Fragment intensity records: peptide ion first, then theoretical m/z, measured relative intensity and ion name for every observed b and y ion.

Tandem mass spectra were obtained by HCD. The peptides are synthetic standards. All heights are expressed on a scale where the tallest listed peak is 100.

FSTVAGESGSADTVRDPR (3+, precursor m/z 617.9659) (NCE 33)
```
175.119 <11> [y1]
235.108 <3> [b2]
272.172 <100> [y2]
336.155 <2> [b3]
372.212 <1> [y6++]
435.224 <1> [b4]
506.261 <1> [b5]
537.270 <1> [y10++]
580.786 <1> [y11++]
642.368 <1> [y5]
645.308 <1> [y12++]
673.818 <4> [y13++]
709.337 <6> [y14++]
743.416 <1> [y6]
758.871 <2> [y15++]
809.395 <2> [y16++]
852.911 <1> [y17++]
1346.630 <6> [y13]
1417.667 <1> [y14]
```

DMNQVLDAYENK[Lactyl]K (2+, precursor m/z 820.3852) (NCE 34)
```
147.113 <15> [y1]
247.075 <30> [b2]
347.229 <33> [y2]
361.118 <26> [b3]
461.272 <44> [y3]
489.176 <40> [b4]
588.245 <20> [b5]
590.314 <26> [y4]
753.378 <30> [y5]
824.415 <44> [y6]
939.442 <58> [y7]
1052.526 <100> [y8]
1151.594 <42> [y9]
1279.653 <5> [y10]
1393.696 <4> [y11]
```

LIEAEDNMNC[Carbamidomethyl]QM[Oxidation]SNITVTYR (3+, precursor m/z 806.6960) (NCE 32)
```
175.119 <54> [y1]
227.175 <62> [b2]
320.177 <2> [y5++]
338.182 <40> [y2]
356.218 <13> [b3]
376.719 <2> [y6++]
427.255 <9> [b4]
439.230 <100> [y3]
538.298 <31> [y4]
556.298 <9> [b5]
639.346 <95> [y5]
671.325 <9> [b6]
751.840 <2> [y12++]
752.430 <31> [y6]
866.473 <52> [y7]
916.408 <12> [b8]
953.505 <84> [y8]
1100.541 <20> [y9]
1228.599 <8> [y10]
```

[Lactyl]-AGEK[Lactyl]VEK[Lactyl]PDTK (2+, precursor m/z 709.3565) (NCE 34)
```
144.066 <6> [b1]
147.113 <12> [y1]
201.087 <10> [b2]
248.160 <38> [y2]
330.130 <24> [b3]
363.187 <5> [y3]
460.240 <100> [y4]
530.246 <28> [b4]
544.795 <5> [y8++]
629.314 <3> [b5]
660.356 <23> [y5]
789.399 <43> [y6]
888.467 <44> [y7]
1088.583 <19> [y8]
```

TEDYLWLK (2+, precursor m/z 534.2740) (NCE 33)
```
147.113 <30> [y1]
231.098 <55> [b2]
260.197 <42> [y2]
346.124 <25> [b3]
361.715 <1> [y5++]
446.276 <63> [y3]
509.188 <3> [b4]
559.360 <26> [y4]
622.272 <2> [b5]
722.424 <31> [y5]
837.451 <100> [y6]
966.493 <23> [y7]
```

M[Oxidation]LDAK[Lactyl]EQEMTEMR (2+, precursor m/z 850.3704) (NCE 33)
```
175.119 <96> [y1]
261.127 <58> [b2]
306.159 <48> [y2]
376.154 <61> [b3]
447.191 <16> [b4]
536.250 <31> [y4]
667.290 <32> [y5]
796.333 <30> [y6]
924.391 <67> [y7]
1053.434 <100> [y8]
1253.550 <65> [y9]
1324.587 <51> [y10]
1439.614 <67> [y11]
```

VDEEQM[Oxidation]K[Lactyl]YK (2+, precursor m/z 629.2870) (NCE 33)
```
147.113 <35> [y1]
215.103 <81> [b2]
310.176 <35> [y2]
344.145 <19> [b3]
393.197 <16> [y5++]
457.718 <1> [y6++]
473.188 <4> [b4]
510.292 <45> [y3]
601.246 <2> [b5]
657.328 <44> [y4]
748.282 <2> [b6]
785.386 <100> [y5]
914.429 <47> [y6]
948.398 <3> [b7]
1043.471 <46> [y7]
1158.498 <72> [y8]
```

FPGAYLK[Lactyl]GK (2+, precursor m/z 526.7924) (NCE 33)
```
147.113 <20> [y1]
204.134 <12> [y2]
245.128 <10> [b2]
302.150 <6> [b3]
404.250 <23> [y3]
453.258 <100> [y8++]
517.334 <13> [y4]
680.398 <20> [y5]
751.435 <12> [y6]
808.456 <69> [y7]
905.509 <19> [y8]
```